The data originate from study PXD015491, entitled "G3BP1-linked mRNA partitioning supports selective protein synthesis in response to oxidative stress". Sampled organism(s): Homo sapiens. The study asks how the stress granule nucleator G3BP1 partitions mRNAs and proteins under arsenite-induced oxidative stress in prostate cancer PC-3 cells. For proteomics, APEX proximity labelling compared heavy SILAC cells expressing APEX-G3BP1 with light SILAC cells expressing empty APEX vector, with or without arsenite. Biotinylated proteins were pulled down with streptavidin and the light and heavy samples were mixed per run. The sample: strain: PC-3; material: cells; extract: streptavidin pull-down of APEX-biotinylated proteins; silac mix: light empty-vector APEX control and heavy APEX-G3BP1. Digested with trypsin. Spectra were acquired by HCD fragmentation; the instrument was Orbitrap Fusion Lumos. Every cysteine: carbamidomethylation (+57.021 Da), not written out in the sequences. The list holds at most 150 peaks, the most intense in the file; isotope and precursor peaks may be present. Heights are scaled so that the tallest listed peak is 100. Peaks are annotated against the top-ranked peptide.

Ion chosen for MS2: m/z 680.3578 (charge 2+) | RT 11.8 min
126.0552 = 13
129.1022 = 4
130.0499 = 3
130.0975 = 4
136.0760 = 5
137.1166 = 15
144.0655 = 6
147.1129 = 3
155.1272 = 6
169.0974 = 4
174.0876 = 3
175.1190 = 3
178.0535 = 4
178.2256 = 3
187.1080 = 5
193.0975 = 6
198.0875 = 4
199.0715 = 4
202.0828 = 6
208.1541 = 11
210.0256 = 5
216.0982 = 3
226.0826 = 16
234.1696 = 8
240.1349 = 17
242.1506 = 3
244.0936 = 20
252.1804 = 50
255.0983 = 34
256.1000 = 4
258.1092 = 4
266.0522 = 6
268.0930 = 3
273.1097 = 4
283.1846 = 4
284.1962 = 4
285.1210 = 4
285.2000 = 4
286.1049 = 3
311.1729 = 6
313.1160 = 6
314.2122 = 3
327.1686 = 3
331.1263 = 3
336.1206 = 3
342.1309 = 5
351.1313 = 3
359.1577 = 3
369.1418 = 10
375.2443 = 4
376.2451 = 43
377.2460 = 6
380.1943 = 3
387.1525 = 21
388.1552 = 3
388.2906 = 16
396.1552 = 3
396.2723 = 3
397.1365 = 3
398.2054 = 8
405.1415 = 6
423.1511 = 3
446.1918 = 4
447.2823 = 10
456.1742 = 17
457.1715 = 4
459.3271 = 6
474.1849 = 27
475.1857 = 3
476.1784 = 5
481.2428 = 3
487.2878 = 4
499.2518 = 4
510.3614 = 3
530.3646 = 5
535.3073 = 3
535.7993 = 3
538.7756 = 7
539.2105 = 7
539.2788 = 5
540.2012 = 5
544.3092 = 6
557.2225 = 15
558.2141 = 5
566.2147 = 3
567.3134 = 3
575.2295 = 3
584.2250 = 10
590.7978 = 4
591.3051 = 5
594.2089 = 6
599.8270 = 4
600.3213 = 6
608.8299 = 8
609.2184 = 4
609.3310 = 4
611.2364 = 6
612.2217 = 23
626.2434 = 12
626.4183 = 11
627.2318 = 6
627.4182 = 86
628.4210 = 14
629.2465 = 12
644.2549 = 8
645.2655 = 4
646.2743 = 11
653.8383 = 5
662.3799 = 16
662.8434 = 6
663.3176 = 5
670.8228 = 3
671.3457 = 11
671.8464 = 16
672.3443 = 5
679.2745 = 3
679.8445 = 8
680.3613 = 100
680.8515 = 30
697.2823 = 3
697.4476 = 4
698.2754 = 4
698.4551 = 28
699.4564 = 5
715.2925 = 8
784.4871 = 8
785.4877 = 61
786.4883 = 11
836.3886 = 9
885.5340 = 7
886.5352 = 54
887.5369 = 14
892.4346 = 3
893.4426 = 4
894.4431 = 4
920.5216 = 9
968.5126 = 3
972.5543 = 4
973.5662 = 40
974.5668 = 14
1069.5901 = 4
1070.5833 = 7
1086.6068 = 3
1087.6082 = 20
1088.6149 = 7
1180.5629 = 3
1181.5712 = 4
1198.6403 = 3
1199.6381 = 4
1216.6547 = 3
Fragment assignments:
155.1272  y1 +K(+8)
785.4877  y6
886.5352  y7 +T
973.5662  y8 +S
487.2878  y8^2
258.1092  b2 +EQ
387.1525  b3 +E
474.1849  b4 +S
575.2295  b5 +T
538.7756  b9^2
137.1166  y1-H2O
369.1418  b3-H2O
456.1742  b4-H2O
557.2225  b5-H2O
359.1577  a3
446.1918  a4
671.8464  parent-NH3^2
680.3613  parent^2
388.1552  b3 M+1
475.1857  b4 M+1
539.2788  b9^2 M+1
672.3443  parent-NH3^2 M+1
786.4883  y6 M+1
887.5369  y7 M+1
974.5668  y8 M+1
Best candidate: EQESTR(+10)K(+8)QAEK(+8) - more likely than not, 70%; EQSETR(+10)K(+8)QAEK(+8) - less likely, 5%; other - less likely, 25%
The order of two neighbouring residues is in doubt.